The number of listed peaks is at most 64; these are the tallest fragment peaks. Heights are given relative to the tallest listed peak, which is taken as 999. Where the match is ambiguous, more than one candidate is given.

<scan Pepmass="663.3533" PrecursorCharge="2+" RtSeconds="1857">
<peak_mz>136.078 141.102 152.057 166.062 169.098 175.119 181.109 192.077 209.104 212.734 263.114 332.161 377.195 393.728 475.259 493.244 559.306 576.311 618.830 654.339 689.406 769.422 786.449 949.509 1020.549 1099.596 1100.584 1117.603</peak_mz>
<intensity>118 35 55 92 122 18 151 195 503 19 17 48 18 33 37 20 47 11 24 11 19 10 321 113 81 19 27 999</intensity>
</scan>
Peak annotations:
| m/z | ion |
|---|---|
| 175.119 | y1 +R |
| 576.311 | y5 |
| 786.449 | y7 +PL |
| 393.728 | y7++ |
| 949.509 | y8 +Y |
| 475.259 | y8++ |
| 1020.549 | y9 +A |
| 1117.603 | y10 +P |
| 559.306 | y10++ |
| 209.104 | b2 +AH |
| 377.195 | b4 +PA |
| 769.422 | y7-NH3 |
| 1099.596 | y10-H2O |
| 1100.584 | y10-NH3 |
| 618.830 | y11-H2O++ |
| 181.109 | a2 |
| 141.102 | int(PA-CO) |
| 169.098 | int(PA) |
| 332.161 | int(PAY) |
| 136.078 | imm(Y) |
Candidates, best first:
1. AHPAYPLSQVSR, probability 0.99
PTMs: none
Theoretical neutral mass: 1324.6888 Da
Error: +2.5 ppm
Backbone bonds with an ion: 6 of 11
Protein: Basic proline-rich protein (BruAb1_1043, Q57D92)
Residues: 248-259
Observed mass: 1324.692 Da

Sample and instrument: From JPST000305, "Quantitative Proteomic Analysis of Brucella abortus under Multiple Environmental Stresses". The sample was sourced from Brucella abortus. Sample details: strain: 104-M; material: cells. Protease for the digest: trypsin. The mass spectrometer was Q Exactive.